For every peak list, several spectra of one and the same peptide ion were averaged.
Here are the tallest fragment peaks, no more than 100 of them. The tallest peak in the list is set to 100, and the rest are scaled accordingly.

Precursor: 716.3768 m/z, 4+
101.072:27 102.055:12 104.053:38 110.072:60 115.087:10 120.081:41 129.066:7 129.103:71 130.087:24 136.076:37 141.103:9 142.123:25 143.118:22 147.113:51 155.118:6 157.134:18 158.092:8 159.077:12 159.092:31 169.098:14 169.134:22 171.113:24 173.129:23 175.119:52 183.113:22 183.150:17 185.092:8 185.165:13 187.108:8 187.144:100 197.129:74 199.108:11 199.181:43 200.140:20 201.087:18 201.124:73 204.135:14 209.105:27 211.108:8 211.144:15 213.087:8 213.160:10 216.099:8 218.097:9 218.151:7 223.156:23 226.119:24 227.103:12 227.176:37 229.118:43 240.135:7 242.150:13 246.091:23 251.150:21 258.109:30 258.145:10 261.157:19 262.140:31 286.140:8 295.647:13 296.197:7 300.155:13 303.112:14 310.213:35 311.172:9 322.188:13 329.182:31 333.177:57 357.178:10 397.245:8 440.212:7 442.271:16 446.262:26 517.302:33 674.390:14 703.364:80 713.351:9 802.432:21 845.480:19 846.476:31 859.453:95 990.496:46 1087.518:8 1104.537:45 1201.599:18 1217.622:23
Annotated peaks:
ion	m/z
y1 +K	147.113
y2 +D	262.140
y3 +A	333.177
y4 +I	446.262
y5 +A	517.302
y7 +GE	703.364
y8 +V	802.432
y9 +G	859.453
y10 +M	990.496
y11 +N	1104.537
y12 +L	1217.622
y1-H2O	129.103
y1-NH3	130.087
y11-NH3	1087.518
GEA internal	258.109
VGE internal	286.140
IAD internal	300.155
NMG internal	303.112
TLN-H2O internal	311.172
TLN internal	329.182
VGEA internal	357.178
ITLN internal	442.271
Q immonium	101.072
E immonium	102.055
M immonium	104.053
Y immonium	136.076
Best candidate: YNSVMQVPRVEKITLNMGVGEAIADK
Match probability: 0.90
Monoisotopic mass: 2861.4779 Da | Intensity explained: 40% | Protein's organism: Escherichia coli | Order taken from the database: Y1-T14, G20-E21

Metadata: Biological source: Escherichia coli. Fragmentation by HCD.